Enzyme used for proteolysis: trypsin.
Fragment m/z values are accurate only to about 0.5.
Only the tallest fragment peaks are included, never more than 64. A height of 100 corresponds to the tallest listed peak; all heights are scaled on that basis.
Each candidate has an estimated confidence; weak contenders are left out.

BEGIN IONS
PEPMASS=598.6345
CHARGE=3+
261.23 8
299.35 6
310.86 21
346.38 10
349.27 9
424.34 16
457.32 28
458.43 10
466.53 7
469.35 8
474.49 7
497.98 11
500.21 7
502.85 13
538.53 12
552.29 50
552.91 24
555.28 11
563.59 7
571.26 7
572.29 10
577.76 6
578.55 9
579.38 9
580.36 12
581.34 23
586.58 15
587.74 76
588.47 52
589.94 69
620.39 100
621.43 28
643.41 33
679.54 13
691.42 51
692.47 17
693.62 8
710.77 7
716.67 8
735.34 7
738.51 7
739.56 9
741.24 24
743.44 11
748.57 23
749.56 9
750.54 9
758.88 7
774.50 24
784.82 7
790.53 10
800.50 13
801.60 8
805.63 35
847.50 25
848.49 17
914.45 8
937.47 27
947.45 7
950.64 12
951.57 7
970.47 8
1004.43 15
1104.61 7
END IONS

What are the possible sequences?
AINPEAGFFGVAPGTSMK
Conf.: 99%

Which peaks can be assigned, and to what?
620.39 y6
587.74 b12^2
691.42 y7
552.29 b11^2
805.63 y16^2
621.43 y6 M+1
847.50 y9
748.57 y15^2
310.86 y6^2
848.49 y9 M+1
692.47 y7 M+1
424.34 y9^2
1004.43 b10
800.50 b8
502.85 b10^2
497.98 y10^2
346.38 y7^2
790.53 y8
739.56 y15-18^2
261.23 y2-17
801.60 b8 M+1
947.45 b9
571.26 y11^2
758.88 b16^2
474.49 b9^2
299.35 b3

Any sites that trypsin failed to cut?
No missed cleavages.

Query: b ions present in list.
b3, b8, b9, b10, b11, b12 and b16.